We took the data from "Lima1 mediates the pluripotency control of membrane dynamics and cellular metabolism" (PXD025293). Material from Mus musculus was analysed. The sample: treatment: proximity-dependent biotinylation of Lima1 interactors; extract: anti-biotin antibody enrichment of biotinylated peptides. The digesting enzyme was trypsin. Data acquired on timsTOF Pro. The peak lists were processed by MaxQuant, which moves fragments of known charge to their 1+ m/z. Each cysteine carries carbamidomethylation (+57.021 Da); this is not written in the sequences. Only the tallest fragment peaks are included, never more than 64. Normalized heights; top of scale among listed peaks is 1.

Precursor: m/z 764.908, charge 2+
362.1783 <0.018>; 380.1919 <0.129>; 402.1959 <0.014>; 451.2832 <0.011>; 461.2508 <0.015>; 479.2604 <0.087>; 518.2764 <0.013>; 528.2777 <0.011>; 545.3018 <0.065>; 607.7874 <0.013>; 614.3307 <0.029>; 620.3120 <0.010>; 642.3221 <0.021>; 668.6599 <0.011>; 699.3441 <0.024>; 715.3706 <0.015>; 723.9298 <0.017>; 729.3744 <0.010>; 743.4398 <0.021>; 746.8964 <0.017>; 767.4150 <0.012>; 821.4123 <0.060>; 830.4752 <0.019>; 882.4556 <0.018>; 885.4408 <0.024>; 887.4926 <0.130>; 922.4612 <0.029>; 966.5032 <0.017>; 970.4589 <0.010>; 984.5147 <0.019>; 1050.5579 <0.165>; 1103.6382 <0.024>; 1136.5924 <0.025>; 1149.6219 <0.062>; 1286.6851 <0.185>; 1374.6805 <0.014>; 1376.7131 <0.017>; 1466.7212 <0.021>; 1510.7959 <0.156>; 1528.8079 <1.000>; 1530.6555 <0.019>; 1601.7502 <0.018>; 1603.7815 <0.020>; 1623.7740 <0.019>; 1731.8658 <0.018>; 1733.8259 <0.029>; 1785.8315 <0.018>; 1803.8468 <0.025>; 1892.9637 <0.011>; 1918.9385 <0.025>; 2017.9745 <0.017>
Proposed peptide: ELHVYGSVVPVSSR
Chance of being right: 99%
Molecular formula: C68H109N19O21; Calculated monoisotopic mass: 1527.8045 Da; Share of listed intensity explained: 73%
Peak labels:
m/z 545.3018: y5
m/z 743.4398: y7
m/z 830.4752: y8
m/z 887.4926: y9
m/z 1050.5579: y10
m/z 1149.6219: y11
m/z 1286.6851: y12
m/z 380.1919: b3
m/z 479.2604: b4
m/z 642.3221: b5
m/z 699.3441: b6
m/z 885.4408: b8
m/z 984.5147: b9
m/z 528.2777: y5-17
m/z 362.1783: b3-18
m/z 461.2508: b4-18
m/z 966.5032: b9-18
m/z 614.3307: a5
m/z 1528.8079: p